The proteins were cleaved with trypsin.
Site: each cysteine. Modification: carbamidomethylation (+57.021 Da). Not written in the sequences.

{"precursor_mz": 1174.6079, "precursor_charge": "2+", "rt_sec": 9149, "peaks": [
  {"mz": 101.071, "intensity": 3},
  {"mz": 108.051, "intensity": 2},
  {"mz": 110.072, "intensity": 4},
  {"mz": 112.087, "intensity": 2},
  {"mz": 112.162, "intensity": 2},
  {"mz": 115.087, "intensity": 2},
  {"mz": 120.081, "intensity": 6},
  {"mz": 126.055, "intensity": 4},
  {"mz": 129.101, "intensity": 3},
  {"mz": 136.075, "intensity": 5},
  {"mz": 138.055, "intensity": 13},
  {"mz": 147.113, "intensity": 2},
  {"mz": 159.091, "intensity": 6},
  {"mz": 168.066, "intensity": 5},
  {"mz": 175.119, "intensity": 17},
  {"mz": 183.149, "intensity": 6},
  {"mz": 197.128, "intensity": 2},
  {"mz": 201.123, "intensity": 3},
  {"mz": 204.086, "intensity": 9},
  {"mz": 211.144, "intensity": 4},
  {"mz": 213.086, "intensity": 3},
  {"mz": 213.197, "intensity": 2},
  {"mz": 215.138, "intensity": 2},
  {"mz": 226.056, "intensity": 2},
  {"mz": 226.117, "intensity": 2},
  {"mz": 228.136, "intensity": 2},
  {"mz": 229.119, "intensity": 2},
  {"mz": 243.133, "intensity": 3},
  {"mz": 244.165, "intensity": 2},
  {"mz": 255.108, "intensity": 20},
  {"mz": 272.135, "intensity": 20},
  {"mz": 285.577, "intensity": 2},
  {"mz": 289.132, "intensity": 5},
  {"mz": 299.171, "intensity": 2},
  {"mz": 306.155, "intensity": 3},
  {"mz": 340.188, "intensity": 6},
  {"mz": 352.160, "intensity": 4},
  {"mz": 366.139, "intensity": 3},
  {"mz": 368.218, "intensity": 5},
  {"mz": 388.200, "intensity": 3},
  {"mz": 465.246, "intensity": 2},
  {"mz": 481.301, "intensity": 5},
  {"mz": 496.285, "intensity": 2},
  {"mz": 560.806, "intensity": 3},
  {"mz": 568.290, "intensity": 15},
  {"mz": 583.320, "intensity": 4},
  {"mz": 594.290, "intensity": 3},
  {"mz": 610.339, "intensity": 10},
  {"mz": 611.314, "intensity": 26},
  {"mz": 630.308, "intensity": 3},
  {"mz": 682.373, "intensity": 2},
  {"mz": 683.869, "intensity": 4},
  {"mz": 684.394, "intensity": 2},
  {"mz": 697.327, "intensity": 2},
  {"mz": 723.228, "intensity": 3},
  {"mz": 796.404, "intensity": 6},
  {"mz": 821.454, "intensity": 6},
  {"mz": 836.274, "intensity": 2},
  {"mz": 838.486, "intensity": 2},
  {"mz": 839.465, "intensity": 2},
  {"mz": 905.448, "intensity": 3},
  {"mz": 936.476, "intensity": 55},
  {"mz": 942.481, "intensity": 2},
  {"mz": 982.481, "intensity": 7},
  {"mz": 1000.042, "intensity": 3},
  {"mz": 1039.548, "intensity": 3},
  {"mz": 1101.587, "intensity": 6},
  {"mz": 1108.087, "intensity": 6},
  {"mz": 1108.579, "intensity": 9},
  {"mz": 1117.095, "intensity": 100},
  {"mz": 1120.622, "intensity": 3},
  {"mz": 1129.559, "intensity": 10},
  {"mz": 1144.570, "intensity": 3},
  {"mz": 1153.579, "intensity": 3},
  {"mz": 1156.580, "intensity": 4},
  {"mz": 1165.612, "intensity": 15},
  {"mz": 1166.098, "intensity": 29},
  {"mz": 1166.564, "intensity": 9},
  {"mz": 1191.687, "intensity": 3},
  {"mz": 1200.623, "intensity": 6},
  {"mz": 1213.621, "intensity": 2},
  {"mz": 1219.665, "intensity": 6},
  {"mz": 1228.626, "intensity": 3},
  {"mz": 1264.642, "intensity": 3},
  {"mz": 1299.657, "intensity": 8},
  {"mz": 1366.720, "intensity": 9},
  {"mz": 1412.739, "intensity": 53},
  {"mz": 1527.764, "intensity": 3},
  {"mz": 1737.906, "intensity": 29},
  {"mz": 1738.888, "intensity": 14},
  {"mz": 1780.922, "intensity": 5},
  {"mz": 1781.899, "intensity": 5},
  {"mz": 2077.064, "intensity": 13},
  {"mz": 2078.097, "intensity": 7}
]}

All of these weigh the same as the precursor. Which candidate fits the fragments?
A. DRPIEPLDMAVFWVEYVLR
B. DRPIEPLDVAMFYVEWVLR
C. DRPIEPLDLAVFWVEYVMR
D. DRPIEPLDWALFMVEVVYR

The answer is C, DRPIEPLDLAVFWVEYVMR. Match counts for b and y ions: 10 for A, 10 for B, 24 for C and 10 for D.

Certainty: confident, 99%
Fragment annotation: {"1117.095": "y18 2+", "936.476": "b8", "1412.739": "y11", "1737.906": "y14", "1166.098": "precursor-NH3 2+", "611.314": "b5", "272.135": "b2", "255.108": "b2-NH3", "175.119": "y1", "568.290": "y4", "1165.612": "precursor-H2O 2+", "2077.064": "y17", "610.339": "b11 2+", "1129.559": "y8", "1108.579": "y18-NH3 2+", "1366.720": "b12", "1299.657": "y10", "982.481": "y7", "1108.087": "y18-H2O 2+", "340.188": "internal PIE", "183.149": "internal PI-CO", "796.404": "y6", "120.081": "Imm-F", "159.091": "Imm-W", "821.454": "b7", "1219.665": "b11", "136.075": "Imm-Y", "289.132": "y2-NH3", "1780.922": "b15", "352.160": "b3-NH3", "683.869": "b12 2+", "211.144": "internal PI", "583.320": "a5", "1228.626": "y9", "1527.764": "y12", "560.806": "b10 2+", "594.290": "b5-NH3", "306.155": "y2", "201.123": "internal LD-CO", "243.133": "internal IE", "388.200": "y3-NH3", "697.327": "y5", "229.119": "internal LD", "465.246": "b4-NH3", "112.087": "Imm-R-NH3", "496.285": "internal RPIE", "215.138": "internal IE-CO"}